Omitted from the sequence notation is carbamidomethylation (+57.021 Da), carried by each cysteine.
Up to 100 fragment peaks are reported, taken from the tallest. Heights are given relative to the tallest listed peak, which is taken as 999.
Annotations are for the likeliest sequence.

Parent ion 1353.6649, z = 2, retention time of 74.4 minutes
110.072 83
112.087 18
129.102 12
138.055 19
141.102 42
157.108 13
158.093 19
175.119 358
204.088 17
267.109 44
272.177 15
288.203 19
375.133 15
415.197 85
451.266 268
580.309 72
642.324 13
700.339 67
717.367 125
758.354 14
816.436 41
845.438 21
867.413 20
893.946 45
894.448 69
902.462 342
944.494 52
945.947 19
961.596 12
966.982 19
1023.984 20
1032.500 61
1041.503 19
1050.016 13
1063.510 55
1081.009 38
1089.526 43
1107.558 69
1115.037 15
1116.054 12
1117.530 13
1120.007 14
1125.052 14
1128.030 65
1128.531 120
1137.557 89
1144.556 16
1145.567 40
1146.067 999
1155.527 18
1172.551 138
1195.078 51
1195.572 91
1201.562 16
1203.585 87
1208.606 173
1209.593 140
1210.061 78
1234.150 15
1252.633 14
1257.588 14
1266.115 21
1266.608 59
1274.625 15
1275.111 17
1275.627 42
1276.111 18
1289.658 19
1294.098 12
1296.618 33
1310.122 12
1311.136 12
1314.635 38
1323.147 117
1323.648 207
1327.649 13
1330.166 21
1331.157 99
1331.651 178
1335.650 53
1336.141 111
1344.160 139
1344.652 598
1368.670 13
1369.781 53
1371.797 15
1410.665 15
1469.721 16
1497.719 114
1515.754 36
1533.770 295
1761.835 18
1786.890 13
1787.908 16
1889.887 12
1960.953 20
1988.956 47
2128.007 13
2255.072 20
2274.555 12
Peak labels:
| m/z | ion |
|---|---|
| 175.119 | y1 |
| 288.203 | y2 |
| 451.266 | y3 |
| 580.309 | y4 |
| 717.367 | y5 |
| 816.436 | y6 |
| 944.494 | y7 |
| 1107.558 | y8 |
| 1208.606 | y9 |
| 1533.770 | y12 |
| 845.438 | y13^2 |
| 902.462 | y14^2 |
| 966.982 | y15^2 |
| 1032.500 | y16^2 |
| 1089.526 | y17^2 |
| 1146.067 | y18^2 |
| 1203.585 | y19^2 |
| 1296.618 | y20^2 |
| 415.197 | b3 |
| 642.324 | b5 |
| 1172.551 | b9 |
| 1368.670 | b11 |
| 1497.719 | b12 |
| 1761.835 | b14 |
| 1889.887 | b15 |
| 1988.956 | b16 |
| 1063.510 | b17^2 |
| 2255.072 | b18 |
| 1128.030 | b18^2 |
| 1266.115 | b20^2 |
| 157.108 | y1-18 |
| 158.093 | y1-17 |
| 700.339 | y5-17 |
| 1515.754 | y12-18 |
| 1786.890 | y14-17 |
| 893.946 | y14-17^2 |
| 1023.984 | y16-17^2 |
| 1081.009 | y17-17^2 |
| 1137.557 | y18-17^2 |
| 1155.527 | b9-17 |
| 1257.588 | b20-17^2 |
| 272.177 | a2 |
| 1144.556 | a9 |
| 1469.721 | a12 |
| 1960.953 | a16 |
| 1344.160 | precursor-18^2 |
| 1344.652 | precursor-17^2 |
| 267.109 | internal HE |
| 375.133 | internal NME |
| 110.072 | imm. H |
| 112.087 | imm. R-17 |
| 894.448 | y14-17^2 isotope |
| 1128.531 | b18^2 isotope |
| 1145.567 | a9 isotope |
| 1266.608 | b20^2 isotope |
| 1787.908 | y14-17 isotope |
Ranked matches:
#1 IWDLNMENRPVETYQVHEYLR via the M+1 peak [90%]
Formula: C121H181N33O36S
Protein match: Serine/threonine-protein phosphatase 2A 55 kDa regulatory subunit B alpha isoform (PPP2R2A, P63151)
Protein positions: 310-330
Taxon: Homo sapiens
Order taken from the database: P10-V11

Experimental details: Taxonomy: Homo sapiens. Conditions of this sample: material: bladder tissue; method: LC-MS/MS, Q Exactive HF. Peptides were produced with trypsin as the protease. Which fragmentation method? HCD.